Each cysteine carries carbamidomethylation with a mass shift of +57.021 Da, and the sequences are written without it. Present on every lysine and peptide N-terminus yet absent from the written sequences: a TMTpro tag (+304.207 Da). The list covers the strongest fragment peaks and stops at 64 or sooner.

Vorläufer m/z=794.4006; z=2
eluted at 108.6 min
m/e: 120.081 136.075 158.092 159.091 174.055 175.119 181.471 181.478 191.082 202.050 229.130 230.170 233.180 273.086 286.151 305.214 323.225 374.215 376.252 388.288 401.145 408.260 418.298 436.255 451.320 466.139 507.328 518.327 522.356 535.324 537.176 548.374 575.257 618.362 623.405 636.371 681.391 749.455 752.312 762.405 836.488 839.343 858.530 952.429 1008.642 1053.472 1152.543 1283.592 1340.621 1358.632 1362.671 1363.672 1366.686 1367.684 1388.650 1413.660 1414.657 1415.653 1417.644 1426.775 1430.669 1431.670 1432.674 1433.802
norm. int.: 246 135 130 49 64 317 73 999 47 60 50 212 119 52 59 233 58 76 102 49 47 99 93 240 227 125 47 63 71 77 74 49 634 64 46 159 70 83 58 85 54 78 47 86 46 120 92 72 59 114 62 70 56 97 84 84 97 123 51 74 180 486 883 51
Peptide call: MVTISCW(diox)AGAR [highly likely]
Mods: dioxidation on W7
Calculated mass: 1586.7870 Da
Matched intensity: 35%
Backbone bonds with an ion: 7 of 10
Protein: Intercellular adhesion molecule 5 (Icam5, Q60625)
Protein positions: 339-349
Taxon: Mus musculus
Fragment assignments:
575.257,y5-17
175.119,y1
436.255,b1
305.214,tag ion
636.371,b3
158.092,y1-17
466.139,int. SCW(diox)
1053.472,y9
408.260,a1
1152.543,y10
952.429,y8
749.455,b4
839.343,y7
535.324,b2
374.215,y4
537.176,int. SCW(diox)A
618.362,b3-18
286.151,y3-17
752.312,y6
836.488,b5
229.130,y2-17
159.091,imm W
507.328,a2

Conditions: The study covers Homo sapiens and Mus musculus. Sample details: run type: fraction series; material: hippocampus; tmt channels: wild type and Crbn knockout mice (4 each); fraction: 10. Peptides were produced with trypsin as the protease. Instrument used: Orbitrap Eclipse. Fragmentation used: HCD.